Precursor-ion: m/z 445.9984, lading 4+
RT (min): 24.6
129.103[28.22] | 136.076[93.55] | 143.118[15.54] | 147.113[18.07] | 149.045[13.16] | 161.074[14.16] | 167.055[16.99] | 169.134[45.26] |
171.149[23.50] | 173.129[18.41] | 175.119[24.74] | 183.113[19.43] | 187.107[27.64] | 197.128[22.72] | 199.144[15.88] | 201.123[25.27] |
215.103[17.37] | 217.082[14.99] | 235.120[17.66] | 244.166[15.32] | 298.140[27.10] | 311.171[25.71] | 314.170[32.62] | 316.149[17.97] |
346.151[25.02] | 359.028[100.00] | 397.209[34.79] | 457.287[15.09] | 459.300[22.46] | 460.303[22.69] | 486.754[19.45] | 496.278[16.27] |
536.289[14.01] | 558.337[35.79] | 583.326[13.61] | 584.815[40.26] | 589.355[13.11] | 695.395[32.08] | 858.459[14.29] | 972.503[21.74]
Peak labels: 136.076 Imm-Y, 584.815 y10^2+, 558.337 y5, 314.170 b3, 695.395 y6, 129.103 y1-18, 298.140 DVT-18 internal, 311.171 PVN internal, 171.149 a2, 972.503 y8, 486.754 y8^2+, 147.113 y1, 316.149 DVT internal, 496.278 b5-18, 199.144 b2, 244.166 y2, 457.287 y4, 858.459 y7, 536.289 y9^2+
Likeliest peptide: VVDVTVPVNYHTGRPK (confidence 0.99)
Modifications: none
Molecular formula: C80H129N23O23
Monoisotopic mass: 1779.9632 Da
Precursor mass error: +0.7 ppm
Backbone bonds with an ion: 11 of 15
Source protein: FUS interacting serine arginine rich protein 1 (EmuJ_000710900, A0A068YBJ7)
Location: 32-47
Precursor neutral mass: 1779.964 Da

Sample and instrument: The sample was taken from Echinococcus multilocularis. The enzyme used for digestion was trypsin. Dissociation method: HCD.